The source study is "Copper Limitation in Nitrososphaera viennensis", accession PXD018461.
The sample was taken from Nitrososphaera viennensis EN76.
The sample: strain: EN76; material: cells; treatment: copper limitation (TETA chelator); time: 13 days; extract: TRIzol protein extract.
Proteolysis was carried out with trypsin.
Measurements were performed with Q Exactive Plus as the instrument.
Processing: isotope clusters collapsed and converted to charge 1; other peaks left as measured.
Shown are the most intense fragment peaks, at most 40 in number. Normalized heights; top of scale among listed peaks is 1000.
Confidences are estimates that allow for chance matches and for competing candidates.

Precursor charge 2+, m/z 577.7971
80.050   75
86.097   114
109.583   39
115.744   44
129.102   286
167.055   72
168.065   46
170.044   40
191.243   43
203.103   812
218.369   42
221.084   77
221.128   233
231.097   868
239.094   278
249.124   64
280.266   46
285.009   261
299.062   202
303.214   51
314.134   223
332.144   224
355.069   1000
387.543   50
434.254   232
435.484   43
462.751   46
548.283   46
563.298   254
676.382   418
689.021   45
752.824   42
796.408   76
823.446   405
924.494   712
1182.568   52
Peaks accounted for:
Imm-L/I 86.097
y1-H2O 129.102
a2 203.103
TF-CO internal 221.128
b2 231.097
TF internal 249.124
y2 303.214
b3-H2O 314.134
b3 332.144
y3 434.254
y7²⁺ 462.751
y4 563.298
y5 676.382
y6 823.446
y7 924.494
Suggested sequence: TETFIEMRK (99%)
PTMs: none
Calculated mass: 1153.5801 Da
Error: -0.4 ppm
Explained intensity: 65%
Backbone bonds with an ion: 6 of 8
Taxon: Nitrososphaera viennensis
Residues the ladder does not order: T1-E2, R8-K9